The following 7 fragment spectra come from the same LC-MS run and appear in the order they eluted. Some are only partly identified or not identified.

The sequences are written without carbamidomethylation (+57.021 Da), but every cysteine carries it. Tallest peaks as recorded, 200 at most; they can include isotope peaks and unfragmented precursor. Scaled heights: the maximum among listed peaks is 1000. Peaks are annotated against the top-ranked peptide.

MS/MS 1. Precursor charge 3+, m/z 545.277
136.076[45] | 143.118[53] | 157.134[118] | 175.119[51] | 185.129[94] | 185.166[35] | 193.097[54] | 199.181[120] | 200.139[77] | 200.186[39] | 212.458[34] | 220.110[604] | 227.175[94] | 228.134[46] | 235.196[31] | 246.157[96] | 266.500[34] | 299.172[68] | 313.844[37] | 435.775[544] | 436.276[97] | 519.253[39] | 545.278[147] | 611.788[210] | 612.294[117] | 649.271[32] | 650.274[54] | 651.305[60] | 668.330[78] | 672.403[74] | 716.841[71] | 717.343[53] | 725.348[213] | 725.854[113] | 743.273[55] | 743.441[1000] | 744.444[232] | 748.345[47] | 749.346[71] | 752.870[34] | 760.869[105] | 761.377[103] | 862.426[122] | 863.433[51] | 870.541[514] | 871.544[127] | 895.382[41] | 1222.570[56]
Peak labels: 175.12 (y1) | 246.16 (y2) | 1222.57 (y10) | 611.79 (y10^2) | 668.33 (y11^2) | 725.35 (y12^2) | 760.87 (y13^2) | 185.13 (b2) | 299.17 (b3) | 716.84 (y12-17^2) | 157.13 (a2) | 545.28 (precursor^3) | 612.29 (y10^2 isotope) | 717.34 (y12-17^2 isotope) | 725.85 (y12^2 isotope) | 761.38 (y13^2 isotope)
Likeliest peptide: LANIDEEM[Dioxidation]LQKAAR
Conf.: low
Precursor neutral mass: 1632.809 Da

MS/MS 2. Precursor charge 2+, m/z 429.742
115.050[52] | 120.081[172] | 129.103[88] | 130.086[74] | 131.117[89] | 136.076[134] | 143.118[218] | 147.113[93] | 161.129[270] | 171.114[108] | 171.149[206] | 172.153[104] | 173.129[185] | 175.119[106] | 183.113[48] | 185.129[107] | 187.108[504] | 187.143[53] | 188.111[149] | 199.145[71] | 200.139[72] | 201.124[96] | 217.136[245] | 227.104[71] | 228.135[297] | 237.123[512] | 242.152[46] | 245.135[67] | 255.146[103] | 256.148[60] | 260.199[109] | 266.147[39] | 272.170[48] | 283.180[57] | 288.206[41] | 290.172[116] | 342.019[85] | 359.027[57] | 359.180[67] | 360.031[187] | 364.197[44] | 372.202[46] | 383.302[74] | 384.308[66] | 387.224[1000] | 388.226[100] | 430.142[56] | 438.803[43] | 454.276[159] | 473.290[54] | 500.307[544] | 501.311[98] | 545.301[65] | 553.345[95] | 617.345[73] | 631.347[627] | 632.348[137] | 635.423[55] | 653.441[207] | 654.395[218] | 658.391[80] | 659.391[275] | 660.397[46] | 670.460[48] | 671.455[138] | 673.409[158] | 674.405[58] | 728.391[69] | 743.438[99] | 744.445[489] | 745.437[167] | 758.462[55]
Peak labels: 147.11 (y1) | 290.17 (y2) | 387.22 (y3) | 500.31 (y4) | 631.35 (y5) | 115.05 (b2) | 228.14 (b3) | 359.18 (b4) | 129.10 (y1-18) | 130.09 (y1-17) | 200.14 (a3) | 388.23 (y3 isotope) | 501.31 (y4 isotope) | 632.35 (y5 isotope)
Likeliest peptide: GGIMLPE[Methyl]K
Conf.: moderate
Competing matches: GGIMLPEK[Methyl], very low
The peaks do not settle the modification site.
Taxon: Homo sapiens | Precursor neutral mass: 857.469 Da

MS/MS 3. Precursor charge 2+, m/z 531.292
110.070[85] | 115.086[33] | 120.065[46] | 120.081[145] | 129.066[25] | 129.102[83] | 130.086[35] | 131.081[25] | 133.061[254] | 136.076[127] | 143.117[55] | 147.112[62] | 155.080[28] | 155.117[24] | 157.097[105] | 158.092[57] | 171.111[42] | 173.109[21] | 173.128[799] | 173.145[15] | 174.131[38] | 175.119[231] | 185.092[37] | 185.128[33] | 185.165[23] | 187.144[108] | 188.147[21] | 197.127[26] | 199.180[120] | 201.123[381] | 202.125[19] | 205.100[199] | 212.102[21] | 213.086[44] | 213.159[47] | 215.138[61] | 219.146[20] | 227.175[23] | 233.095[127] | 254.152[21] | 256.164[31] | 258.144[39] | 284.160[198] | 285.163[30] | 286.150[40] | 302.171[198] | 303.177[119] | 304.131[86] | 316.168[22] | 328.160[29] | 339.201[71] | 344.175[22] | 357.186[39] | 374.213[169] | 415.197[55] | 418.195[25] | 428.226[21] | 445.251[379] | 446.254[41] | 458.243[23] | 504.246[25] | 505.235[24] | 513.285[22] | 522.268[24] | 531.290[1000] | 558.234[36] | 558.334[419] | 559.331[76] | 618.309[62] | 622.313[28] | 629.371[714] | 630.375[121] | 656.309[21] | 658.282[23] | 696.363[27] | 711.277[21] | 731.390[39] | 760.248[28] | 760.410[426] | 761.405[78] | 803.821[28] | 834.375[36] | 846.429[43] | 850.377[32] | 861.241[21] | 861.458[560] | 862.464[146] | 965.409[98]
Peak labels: 175.12 (y1) | 374.21 (y4) | 445.25 (y5) | 558.33 (y6) | 629.37 (y7) | 760.41 (y8) | 861.46 (y9) | 201.12 (b2) | 302.17 (b3) | 504.25 (b5) | 158.09 (y1-17) | 286.15 (y3-17) | 357.19 (y4-17) | 428.23 (y5-17) | 284.16 (b3-18) | 415.20 (b4-18) | 173.13 (a2) | 531.29 (precursor^2) | 129.07 (int(AG)) | 185.13 (int(AL)) | 187.14 (int(LT-28)) | 197.13 (int(LT-18)) | 205.10 (int(TM-28)) | 215.14 (int(LT)) | 233.10 (int(TM)) | 256.16 (int(ALA)) | 304.13 (int(TMA)) | 316.17 (int(MAL)) | 174.13 (a2 isotope) | 188.15 (int(LT-28) isotope) | 202.13 (b2 isotope) | 285.16 (b3-18 isotope) | 446.25 (y5 isotope) | 630.38 (y7 isotope) | 862.46 (y9 isotope)
Likeliest peptide: SLTMALAAGAR
Conf.: very high
Calculated mass: 1060.5699 Da | Intensity explained: 72% | Bonds covered: 7 of 10 | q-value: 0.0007 | Taxon: Homo sapiens | Precursor neutral mass: 1060.569 Da | Residues the ladder does not order: S1-L2, A8-A10

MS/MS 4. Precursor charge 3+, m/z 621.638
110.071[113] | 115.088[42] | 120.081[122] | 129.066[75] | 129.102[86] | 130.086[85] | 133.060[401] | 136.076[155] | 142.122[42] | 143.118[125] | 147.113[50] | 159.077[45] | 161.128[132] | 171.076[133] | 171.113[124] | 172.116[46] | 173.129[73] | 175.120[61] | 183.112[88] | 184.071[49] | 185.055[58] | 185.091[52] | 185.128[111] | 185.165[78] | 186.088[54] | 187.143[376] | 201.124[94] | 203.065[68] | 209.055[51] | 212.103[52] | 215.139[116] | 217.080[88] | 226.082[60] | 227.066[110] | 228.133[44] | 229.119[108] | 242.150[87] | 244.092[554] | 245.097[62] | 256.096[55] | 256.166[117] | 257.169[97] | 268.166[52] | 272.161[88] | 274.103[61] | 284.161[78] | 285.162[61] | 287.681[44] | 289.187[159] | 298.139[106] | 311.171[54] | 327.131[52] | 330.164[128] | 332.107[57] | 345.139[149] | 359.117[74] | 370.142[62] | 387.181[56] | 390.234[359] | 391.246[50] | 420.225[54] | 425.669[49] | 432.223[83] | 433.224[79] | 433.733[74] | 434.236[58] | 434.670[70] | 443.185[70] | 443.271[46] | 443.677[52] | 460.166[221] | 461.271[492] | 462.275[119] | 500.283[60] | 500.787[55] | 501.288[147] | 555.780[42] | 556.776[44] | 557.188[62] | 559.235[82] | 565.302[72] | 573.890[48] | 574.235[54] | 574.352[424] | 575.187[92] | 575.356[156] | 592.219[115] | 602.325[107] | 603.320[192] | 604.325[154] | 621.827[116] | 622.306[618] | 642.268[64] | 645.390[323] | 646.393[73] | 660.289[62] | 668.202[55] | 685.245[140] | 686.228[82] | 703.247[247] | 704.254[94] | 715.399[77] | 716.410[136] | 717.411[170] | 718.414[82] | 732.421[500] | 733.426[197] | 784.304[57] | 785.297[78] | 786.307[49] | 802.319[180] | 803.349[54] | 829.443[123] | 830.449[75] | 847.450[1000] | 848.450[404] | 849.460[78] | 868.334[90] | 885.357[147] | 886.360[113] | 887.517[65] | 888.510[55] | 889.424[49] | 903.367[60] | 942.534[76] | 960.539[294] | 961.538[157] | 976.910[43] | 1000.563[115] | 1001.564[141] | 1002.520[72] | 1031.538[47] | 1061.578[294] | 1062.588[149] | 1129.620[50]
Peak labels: none made
Likeliest peptide: unassigned
Precursor neutral mass: 1861.892 Da

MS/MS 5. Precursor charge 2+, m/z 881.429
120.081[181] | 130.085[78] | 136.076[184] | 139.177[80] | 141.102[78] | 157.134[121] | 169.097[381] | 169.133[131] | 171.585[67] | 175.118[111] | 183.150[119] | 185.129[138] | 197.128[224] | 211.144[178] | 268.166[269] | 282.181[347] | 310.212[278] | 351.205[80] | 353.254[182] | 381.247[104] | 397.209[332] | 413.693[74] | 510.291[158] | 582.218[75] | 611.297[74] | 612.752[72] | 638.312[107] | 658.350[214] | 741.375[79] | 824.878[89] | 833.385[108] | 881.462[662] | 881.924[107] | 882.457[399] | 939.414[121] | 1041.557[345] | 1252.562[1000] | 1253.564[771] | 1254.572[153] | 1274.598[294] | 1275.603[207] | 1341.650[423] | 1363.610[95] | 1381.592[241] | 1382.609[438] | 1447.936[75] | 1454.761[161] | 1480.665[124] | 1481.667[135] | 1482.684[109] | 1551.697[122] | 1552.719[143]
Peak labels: 175.12 (y1) | 611.30 (y4) | 939.41 (y7) | 1252.56 (y10) | 1381.59 (y11) | 1480.67 (y12) | 1551.70 (y13) | 824.88 (y14^2) | 211.14 (b2) | 282.18 (b3) | 381.25 (b4) | 510.29 (b5) | 1363.61 (y11-18) | 183.15 (a2) | 353.25 (a4) | 268.17 (int(PAV)) | 397.21 (int(PAVE)) | 136.08 (Y immonium) | 1253.56 (y10 isotope) | 1254.57 (y10 2nd isotope) | 1481.67 (y12 isotope)
Likeliest peptide: LPAVEPTDQAQ[Deamidated]YLCR
Conf.: low
Competing matches: LPAVEPTDQ[Deamidated]AQYLCR, low
The peaks do not settle the modification site.
Taxon: Homo sapiens | Precursor neutral mass: 1760.843 Da

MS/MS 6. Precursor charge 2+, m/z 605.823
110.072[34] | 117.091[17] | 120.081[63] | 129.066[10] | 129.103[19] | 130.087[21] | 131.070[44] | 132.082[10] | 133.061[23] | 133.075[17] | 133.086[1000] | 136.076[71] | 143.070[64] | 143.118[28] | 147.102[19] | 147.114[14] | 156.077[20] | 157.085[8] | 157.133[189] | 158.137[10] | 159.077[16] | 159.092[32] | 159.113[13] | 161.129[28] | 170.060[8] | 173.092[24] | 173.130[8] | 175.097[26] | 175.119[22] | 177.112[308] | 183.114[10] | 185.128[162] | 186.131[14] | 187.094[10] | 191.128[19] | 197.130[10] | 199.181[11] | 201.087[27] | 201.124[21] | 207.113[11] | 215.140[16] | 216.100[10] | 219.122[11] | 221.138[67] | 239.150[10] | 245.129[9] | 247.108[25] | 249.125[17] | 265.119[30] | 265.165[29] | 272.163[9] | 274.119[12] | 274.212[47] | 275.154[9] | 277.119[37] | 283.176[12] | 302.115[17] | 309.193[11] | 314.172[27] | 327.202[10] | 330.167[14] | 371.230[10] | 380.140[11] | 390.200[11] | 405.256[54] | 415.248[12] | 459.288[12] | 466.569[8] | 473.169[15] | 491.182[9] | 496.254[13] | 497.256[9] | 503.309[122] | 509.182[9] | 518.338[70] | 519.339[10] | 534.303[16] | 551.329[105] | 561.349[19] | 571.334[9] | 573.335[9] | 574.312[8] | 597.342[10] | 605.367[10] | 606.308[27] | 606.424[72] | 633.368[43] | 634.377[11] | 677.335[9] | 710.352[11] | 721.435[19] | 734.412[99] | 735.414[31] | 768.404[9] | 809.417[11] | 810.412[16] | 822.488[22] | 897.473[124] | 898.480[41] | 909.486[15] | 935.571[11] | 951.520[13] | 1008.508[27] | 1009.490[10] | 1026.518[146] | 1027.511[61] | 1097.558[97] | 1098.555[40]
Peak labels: none made
Likeliest peptide: no reliable match
Precursor neutral mass: 1209.631 Da

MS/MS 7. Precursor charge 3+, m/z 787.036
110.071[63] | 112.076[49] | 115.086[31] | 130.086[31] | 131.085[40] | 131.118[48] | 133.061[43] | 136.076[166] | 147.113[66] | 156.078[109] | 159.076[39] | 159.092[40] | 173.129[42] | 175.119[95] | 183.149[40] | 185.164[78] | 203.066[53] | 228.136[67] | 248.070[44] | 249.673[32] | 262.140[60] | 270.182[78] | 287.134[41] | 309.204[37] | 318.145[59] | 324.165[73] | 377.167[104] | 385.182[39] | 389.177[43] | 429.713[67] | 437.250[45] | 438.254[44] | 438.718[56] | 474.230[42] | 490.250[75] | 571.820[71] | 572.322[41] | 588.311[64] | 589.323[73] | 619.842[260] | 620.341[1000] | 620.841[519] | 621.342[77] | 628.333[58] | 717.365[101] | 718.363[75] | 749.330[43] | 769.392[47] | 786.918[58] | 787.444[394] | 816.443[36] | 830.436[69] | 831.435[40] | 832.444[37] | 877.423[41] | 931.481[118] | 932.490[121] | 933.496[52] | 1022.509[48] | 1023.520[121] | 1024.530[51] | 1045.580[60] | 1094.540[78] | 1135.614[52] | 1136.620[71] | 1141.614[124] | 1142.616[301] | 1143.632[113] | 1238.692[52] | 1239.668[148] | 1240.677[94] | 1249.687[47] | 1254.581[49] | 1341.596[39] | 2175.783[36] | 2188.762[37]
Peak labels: 147.11 (y1) | 262.14 (y2) | 377.17 (y3) | 490.25 (y4) | 589.32 (y5) | 717.37 (y6) | 816.44 (y7) | 931.48 (y8) | 1094.54 (y9) | 1254.58 (y10) | 1341.60 (y11) | 270.18 (b2) | 438.72 (b8^2) | 474.23 (b9^2) | 130.09 (y1-17) | 175.12 (b3-18^2) | 429.71 (b8-18^2) | 318.15 (int(PGY)) | 136.08 (Y immonium) | 718.36 (y6 isotope) | 932.49 (y8 isotope) | 933.50 (y8 2nd isotope)
Likeliest peptide: [Formyl]-IKPGYMGTAASCYDVQVIDDK
Conf.: moderate
Competing matches: IK[Formyl]PGYMGTAASCYDVQVIDDK, very low
The peaks do not settle the modification site.
Taxon: Homo sapiens | Precursor neutral mass: 2358.086 Da

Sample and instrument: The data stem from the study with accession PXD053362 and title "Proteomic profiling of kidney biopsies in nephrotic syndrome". Sample species: Homo sapiens. The digesting enzyme was trypsin. Instrument: Orbitrap Exploris 480; fragmentation: HCD.